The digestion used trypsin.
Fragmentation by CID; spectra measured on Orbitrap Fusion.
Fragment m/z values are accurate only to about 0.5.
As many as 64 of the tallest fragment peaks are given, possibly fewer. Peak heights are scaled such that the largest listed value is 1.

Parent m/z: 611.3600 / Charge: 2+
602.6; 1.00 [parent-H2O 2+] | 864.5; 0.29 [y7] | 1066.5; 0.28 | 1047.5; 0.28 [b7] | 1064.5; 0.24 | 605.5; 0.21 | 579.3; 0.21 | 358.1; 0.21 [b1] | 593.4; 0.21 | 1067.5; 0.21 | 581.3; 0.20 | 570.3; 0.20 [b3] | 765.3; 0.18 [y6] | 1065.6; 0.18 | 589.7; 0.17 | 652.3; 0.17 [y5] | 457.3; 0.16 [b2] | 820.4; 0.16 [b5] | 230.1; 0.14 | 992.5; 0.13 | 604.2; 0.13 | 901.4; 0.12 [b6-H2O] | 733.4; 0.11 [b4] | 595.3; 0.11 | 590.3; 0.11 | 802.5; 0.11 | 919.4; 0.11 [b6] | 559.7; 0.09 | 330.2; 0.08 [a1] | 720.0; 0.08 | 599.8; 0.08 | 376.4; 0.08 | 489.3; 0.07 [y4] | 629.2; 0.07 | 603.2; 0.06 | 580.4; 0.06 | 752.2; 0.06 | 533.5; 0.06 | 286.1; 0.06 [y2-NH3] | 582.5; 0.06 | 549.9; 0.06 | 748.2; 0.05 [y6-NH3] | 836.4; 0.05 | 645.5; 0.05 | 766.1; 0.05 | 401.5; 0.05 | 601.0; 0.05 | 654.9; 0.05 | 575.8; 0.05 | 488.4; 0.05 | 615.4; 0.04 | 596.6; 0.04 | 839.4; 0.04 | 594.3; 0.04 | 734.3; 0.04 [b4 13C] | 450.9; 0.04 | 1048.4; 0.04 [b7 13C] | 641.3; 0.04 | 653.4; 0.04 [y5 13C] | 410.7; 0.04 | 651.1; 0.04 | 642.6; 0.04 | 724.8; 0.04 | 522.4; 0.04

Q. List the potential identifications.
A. (+229.16)-QVIYSVQR, 99%

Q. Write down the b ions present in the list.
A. b1, b2, b3, b4, b5, b6 and b7.